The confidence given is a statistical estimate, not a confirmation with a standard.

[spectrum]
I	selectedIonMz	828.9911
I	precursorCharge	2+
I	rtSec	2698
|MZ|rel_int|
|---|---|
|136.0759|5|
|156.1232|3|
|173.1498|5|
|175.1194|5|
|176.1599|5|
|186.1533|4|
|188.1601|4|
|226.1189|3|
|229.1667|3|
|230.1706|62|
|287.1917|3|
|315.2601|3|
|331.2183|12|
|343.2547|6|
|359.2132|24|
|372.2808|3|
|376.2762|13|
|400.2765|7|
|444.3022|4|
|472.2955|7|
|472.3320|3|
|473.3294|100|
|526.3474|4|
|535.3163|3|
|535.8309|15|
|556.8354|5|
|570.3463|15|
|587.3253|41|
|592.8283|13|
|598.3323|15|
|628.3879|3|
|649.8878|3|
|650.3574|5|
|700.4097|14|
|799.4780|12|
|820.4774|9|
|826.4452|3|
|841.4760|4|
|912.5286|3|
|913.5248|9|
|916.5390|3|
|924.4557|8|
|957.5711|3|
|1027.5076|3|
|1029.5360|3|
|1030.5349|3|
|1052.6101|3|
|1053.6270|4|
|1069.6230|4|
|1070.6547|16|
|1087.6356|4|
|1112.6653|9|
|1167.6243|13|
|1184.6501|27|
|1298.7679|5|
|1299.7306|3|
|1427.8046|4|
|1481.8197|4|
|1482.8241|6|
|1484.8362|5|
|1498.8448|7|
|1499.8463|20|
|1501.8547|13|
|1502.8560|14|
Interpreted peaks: 230.17 (intact tag), 331.22 (a1), 359.21 (b1), 376.28 (y1), 444.30 (a2), 472.30 (b2), 473.33 (y2), 535.32 (b7++), 535.83 (y7++), 570.35 (y3-H2O), 587.33 (b3), 592.83 (b8++), 649.89 (y9++), 700.41 (b4), 799.48 (b5), 820.48 (precursor-NH3++), 841.48 (y5-NH3), 913.52 (b6), 957.57 (y6), 1053.63 (y7-NH3), 1069.62 (b7), 1070.65 (y7), 1167.62 (b8-NH3), 1184.65 (b8), 1298.77 (y9)
Peptide call: [+229.1629]-EIDLVNRDPK[+229.1629]
Chance of being right: 0.99
Modified residues: a TMT 6/10/11-plex tag on the N-terminus and a TMT 6/10/11-plex tag on K10 | Molecular formula: C67[13C]8H127N17[15N]2O22 | Monoisotopic mass: 1655.9612 Da | Intensity explained: 67% | Bonds covered: 9 of 9 | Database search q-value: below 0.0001

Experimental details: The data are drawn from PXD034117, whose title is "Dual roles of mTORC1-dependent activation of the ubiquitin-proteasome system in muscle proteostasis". The origin of the sample is Mus musculus. Sample details: material: skeletal muscle. Protein digestion was performed with trypsin. The measurements were made on Q Exactive HF.